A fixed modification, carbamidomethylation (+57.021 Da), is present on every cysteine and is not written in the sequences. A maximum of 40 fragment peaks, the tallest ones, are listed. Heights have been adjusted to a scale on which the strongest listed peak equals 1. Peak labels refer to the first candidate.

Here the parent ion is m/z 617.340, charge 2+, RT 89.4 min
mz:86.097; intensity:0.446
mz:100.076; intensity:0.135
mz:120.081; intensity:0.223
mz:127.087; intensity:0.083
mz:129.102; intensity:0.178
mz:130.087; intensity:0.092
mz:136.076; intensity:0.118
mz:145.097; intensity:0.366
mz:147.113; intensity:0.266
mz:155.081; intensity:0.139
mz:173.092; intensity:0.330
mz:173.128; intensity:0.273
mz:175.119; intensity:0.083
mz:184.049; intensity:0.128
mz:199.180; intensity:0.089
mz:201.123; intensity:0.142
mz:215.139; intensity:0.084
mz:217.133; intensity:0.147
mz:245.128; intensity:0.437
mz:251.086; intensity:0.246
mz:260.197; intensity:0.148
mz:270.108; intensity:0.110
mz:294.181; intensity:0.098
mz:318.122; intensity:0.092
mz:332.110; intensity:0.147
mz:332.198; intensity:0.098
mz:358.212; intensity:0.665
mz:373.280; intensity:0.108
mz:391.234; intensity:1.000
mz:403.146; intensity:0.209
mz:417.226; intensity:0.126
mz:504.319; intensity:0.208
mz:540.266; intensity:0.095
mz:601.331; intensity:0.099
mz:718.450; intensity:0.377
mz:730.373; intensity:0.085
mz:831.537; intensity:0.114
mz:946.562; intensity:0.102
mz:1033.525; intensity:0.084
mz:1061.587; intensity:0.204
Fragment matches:
147.113  y_1
294.181  y_2
391.234  y_3
504.319  y_4
718.450  y_6
831.537  y_7
946.562  y_8
1061.587  y_9
173.092  b_2
403.146  b_4
129.102  y_1-18
130.087  y_1-17
155.081  b_2-18
270.108  b_3-18
145.097  a_2
215.139  IT internal
217.133  PF-28 internal
245.128  PF internal
332.110  TDD internal
358.212  LPF internal
86.097  imm L/I
120.081  imm F
Possible peptides:
1. ATDDITLLPFK [99%]
Formula: C57H92N12O18 | Calculated monoisotopic mass: 1232.6653 Da | Source protein: Unconventional myosin-VIIb (Myo7b, Q99MZ6) | Protein positions: 1511-1521 | Taxon: Mus musculus

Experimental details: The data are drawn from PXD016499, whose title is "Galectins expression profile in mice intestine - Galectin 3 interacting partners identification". The sample is from Mus musculus. Sample conditions: strain: C57BL/6; material: jejunum enterocytes. The proteins had been digested by trypsin. The method of fragmentation was HCD.